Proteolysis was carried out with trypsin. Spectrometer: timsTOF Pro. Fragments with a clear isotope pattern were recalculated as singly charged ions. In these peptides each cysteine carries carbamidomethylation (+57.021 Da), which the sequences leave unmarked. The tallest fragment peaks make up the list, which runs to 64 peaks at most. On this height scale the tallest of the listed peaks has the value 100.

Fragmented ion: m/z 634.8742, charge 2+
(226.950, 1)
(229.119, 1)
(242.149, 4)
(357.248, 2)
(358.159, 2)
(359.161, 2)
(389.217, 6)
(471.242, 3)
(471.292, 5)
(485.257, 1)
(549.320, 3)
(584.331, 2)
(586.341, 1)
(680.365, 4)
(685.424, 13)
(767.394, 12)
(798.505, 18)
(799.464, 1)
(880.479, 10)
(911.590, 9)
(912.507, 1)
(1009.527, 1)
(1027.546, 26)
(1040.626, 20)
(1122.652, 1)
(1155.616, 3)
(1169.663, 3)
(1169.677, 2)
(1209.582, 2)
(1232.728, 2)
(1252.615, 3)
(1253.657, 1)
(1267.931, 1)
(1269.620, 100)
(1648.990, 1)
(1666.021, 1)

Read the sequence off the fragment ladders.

The precursor at m/z 634.8742, charge 2+, has a neutral mass of 1267.734 Da.

y series (read from the C-terminus; start 19.018, water plus a proton):
y(n) 357.248: +338.230 = residues not identified by this step
y(n) 471.292: +114.044 = N
y(n) 685.424: +214.132 = a gap that may be L/I + T (this step gives no order)
y(n) 798.505: +113.081 = L/I
y(n) 911.590: +113.085 = L/I
y(n) 1040.626: +129.036 = E
y(n) 1169.677: +129.051 = E
Taking the last y ion from MH+ leaves 99.06 = V

b series, N-terminal end first, starting from the mass of a proton (1.007):
b2 229.119: +228.112 = a gap that may be D + L/I, or E + V, or M + P (this step gives no order)
b3 358.159: +129.040 = E
b4 471.242: +113.083 = L/I
b5 584.331: +113.089 = L/I
b(n) 912.507: +328.176 = residues not identified by this step
b(n) 1122.652: +210.145 = a gap that may be L/I + P (this step gives no order)
Gap from the last b ion to MH+ - H2O: 128.08 = K

The steps fix VEELL<214.132>N<210.145>K, where a mass stands for residues that they leave open. Each L may be isoleucine.

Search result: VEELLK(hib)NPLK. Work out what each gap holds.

Gap 214.132 -> K(hib) (214.132)
Gap 210.145 -> PL (210.137)
The peptide's calculated mass is 1267.739 Da.

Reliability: highly likely
Peak identities: 229.12: b2; 357.25: y3; 358.16: b3; 471.24: b4; 471.29: y4; 485.26: int(EELL); 584.33: b5; 685.42: y5; 798.51: y6; 911.59: y7; 912.51: b7; 1040.63: y8; 1122.65: b9; 1169.68: y9